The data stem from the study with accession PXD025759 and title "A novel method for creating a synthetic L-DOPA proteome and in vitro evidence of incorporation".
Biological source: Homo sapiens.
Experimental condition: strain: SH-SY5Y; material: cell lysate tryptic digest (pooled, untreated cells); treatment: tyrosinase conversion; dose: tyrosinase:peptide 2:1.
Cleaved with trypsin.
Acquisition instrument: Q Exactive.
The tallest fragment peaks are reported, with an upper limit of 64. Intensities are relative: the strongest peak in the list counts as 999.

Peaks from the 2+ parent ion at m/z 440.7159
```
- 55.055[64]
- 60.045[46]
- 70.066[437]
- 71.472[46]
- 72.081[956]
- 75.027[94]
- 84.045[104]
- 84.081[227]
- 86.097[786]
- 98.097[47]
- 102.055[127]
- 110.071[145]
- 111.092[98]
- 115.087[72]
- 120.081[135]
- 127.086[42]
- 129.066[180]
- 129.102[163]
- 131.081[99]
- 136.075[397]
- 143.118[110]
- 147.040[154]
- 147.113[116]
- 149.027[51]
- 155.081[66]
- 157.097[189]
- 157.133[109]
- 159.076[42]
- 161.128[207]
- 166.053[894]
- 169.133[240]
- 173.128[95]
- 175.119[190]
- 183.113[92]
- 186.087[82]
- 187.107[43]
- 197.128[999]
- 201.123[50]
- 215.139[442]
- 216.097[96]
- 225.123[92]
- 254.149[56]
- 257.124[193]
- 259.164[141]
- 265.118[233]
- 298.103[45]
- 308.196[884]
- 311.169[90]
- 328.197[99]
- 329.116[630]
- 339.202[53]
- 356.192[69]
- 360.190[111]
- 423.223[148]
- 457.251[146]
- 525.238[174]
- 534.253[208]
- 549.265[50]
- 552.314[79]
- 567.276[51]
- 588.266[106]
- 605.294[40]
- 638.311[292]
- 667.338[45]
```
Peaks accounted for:
166.053 → y1 +M[+15.9949]
329.116 → y2 +Y
525.238 → y4 +PV
157.097 → b2 +VG
356.192 → b5 +AGA
552.314 → b7 +PV
102.055 → y1-CH4SO
265.118 → y2-CH4SO
129.102 → a2
328.197 → a5
186.087 → internal GAG
257.124 → internal GAGA
360.190 → internal PVY
70.066 → imm(P)
72.081 → imm(V)
136.075 → imm(Y)
Putative peptide: VGAGAPVYM[+15.9949] [almost certain, 98%]
PTMs: oxidation on M9; Molecular formula: C39H61N9O12S; Monoisotopic mass: 879.4160 Da; Precursor mass error: +1.4 ppm; Backbone bonds with an ion: 4 of 8; Observed mass: 879.417 Da; Peptide ends: one end was not made by the enzyme; Stretches of unproven order: V1-G2, A3-A5, P6-V7